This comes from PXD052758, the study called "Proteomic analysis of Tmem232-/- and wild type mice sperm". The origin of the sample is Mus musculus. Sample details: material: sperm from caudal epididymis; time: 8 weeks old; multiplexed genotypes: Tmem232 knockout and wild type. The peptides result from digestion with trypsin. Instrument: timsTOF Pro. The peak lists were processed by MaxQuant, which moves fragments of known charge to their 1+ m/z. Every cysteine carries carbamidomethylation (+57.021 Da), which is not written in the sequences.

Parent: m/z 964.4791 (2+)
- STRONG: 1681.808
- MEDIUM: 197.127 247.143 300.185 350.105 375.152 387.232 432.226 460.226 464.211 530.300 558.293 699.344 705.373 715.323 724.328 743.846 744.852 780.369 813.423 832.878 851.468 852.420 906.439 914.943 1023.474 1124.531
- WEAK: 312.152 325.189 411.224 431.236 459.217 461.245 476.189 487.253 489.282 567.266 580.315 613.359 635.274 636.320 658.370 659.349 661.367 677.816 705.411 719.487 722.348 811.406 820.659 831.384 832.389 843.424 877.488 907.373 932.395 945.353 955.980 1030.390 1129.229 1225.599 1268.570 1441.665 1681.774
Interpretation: VFPVDFVTGDKFDENAK
Posterior probability: 80%
Runners-up: nothing close
Observed mass: 1926.944 Da
Identified fragments:
ion	m/z
y4	461.245
y9	1023.474
y10 +T	1124.531
y15	1681.808
y16²⁺ +F	914.943
b2 +VF	247.143
b5 +PVD	558.293
b6 +F	705.373
y15-H2O²⁺	832.389
y16-NH3²⁺	906.439
a5	530.300
prec-NH3²⁺	955.980
internal PV	197.127